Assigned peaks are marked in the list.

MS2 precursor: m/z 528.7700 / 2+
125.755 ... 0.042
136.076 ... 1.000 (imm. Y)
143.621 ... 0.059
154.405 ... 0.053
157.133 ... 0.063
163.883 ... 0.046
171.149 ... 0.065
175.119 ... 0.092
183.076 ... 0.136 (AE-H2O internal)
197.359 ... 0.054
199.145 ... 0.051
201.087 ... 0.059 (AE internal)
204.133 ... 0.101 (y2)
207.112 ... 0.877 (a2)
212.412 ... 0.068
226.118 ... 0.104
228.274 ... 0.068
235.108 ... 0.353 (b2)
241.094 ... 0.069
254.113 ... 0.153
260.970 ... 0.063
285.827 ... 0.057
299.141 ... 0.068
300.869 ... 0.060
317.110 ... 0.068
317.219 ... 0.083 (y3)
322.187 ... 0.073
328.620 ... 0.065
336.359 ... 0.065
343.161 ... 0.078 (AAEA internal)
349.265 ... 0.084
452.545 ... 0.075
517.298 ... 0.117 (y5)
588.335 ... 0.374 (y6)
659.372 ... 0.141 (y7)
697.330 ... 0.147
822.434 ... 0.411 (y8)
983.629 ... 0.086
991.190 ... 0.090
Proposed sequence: AYYAAEALGK (confidence 99%)
Modifications: none | Calculated monoisotopic mass: 1055.5288 Da | Mass error: -3.1 ppm | Matched intensity: 65% | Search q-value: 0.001 | Protein match: Thiol:disulfide interchange protein DsbA (THSYN_07720, A0A2K8U5J2) | Residues: 96-105 | Organism: Candidatus Thiodictyon | Observed mass: 1055.525 Da | Stretches of unproven order: A1-Y2, E6-A7, G9-K10

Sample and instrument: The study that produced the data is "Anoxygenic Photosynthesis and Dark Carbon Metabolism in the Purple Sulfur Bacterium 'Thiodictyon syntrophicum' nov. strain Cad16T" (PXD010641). The sample comes from Candidatus Thiodictyon syntrophicum str. Cad16. The sample: strain: Cad16T; genome: GCA_002813775.1; material: cells from in situ dialysis bag culture; medium: autotrophic Pfennig's medium II; setting: Lake Cadagno chemocline, in situ. Digestion protease: trypsin. These are HCD spectra acquired on Q Exactive.